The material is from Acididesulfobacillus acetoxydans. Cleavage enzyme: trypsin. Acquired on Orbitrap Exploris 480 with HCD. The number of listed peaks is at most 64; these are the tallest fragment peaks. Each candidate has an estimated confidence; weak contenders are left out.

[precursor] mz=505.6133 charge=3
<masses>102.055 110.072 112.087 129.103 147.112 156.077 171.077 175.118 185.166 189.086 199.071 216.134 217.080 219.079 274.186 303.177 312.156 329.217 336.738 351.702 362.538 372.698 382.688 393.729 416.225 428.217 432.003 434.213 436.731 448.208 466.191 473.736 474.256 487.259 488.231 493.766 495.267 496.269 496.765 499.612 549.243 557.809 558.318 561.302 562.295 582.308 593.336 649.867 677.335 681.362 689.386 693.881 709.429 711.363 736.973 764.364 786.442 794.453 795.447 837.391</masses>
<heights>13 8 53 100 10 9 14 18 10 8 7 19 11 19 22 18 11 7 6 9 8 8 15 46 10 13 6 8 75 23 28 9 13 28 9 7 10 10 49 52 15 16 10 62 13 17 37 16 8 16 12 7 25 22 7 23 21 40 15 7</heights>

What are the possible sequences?
ESIAKAEPKSAEVR (0.99)

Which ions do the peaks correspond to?
102.06 a1, 112.09 imm(R-NH3), 175.12 y1, 189.09 a2, 199.07 b2-H2O, 217.08 b2, 274.19 y2, 312.16 b3-H2O, 393.73 y7^2+, 493.77 y9^2+, 499.61 precursor-H2O^3+, 557.81 y10^2+, 561.30 y5, 593.34 y11^2+, 649.87 y12^2+, 689.39 y6, 711.36 b7-H2O, 786.44 y7
Probable second peptide in the scan: DMSKDMQR, charge 2, m/z 505.73; its peaks: 303.18 y2, 434.21 y3, 549.24 y4, 677.34 y5, 764.36 y6